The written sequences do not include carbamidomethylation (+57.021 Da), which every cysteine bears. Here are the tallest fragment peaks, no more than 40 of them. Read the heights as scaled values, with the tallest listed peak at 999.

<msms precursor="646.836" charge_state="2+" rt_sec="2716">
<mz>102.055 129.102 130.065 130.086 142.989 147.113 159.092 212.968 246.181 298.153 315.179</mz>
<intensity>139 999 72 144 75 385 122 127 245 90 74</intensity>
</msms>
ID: KWFQDNVEVK, probable, 90%
Formula: C60H89N15O17; Share of listed intensity explained: 89%; Bond coverage: 3 of 9; Precursor neutral mass: 1291.657 Da; Order not shown by the fragments: K1-W2, F3-E8
Peak identities: 102.06 [imm. E]; 129.10 [y1-H2O]; 130.09 [y1-NH3]; 147.11 [y1]; 159.09 [imm. W]; 246.18 [y2]; 298.15 [b2-NH3]; 315.18 [b2]

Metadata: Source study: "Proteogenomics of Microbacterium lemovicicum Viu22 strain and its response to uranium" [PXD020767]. The sample analysed here came from Microbacterium sp. LEw-1055. Sample conditions: strain: Viu22. Cleaved with trypsin. Run on Q Exactive HF.